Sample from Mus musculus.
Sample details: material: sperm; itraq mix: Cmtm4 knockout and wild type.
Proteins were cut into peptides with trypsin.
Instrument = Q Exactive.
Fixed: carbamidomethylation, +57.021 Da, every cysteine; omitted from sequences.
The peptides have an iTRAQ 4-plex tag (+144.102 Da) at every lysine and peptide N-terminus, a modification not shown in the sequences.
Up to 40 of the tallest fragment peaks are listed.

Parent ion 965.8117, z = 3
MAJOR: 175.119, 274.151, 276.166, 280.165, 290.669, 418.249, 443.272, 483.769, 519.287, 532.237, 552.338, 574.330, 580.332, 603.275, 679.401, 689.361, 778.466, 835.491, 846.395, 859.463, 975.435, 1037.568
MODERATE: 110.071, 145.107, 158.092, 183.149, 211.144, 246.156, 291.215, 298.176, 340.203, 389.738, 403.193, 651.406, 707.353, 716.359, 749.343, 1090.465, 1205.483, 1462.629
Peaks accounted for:
  175.119 y1
  276.166 y2
  749.343 y7
  846.395 y8
  975.435 y9
  1090.465 y10
  1205.483 y11
  1462.629 y14
  443.272 b3
  580.332 b4
  290.669 b4^2+
  679.401 b5
  340.203 b5^2+
  778.466 b6
  389.738 b6^2+
  835.491 b7
  418.249 b7^2+
  483.769 b8^2+
  1037.568 b9
  519.287 b9^2+
  158.092 y1-NH3
  552.338 a4
  651.406 a5
  183.149 internal PL-CO
  211.144 internal PL
  280.165 internal PLS-H2O
  298.176 internal PLS
  110.071 H immonium
Interpretation: LGQHVVGMAPLSVGSLDDEPGGETETR - 0.99
Mods: only the fixed ones; Chemical formula: C119[13C]3H199N34[15N]O44S; Calculated mass: 2894.4202 Da; Error: -2.4 ppm; Matched intensity: 66%; Cleavages seen: 15 of 26; Source protein: Elongation factor Ts, mitochondrial (Tsfm, Q9CZR8); Location: 255-281; Taxon: Mus musculus; Neutral mass: 2894.413 Da; Order not fixed by the main ion series: L1-Q3, P10-V13, G14-L16, G21-E25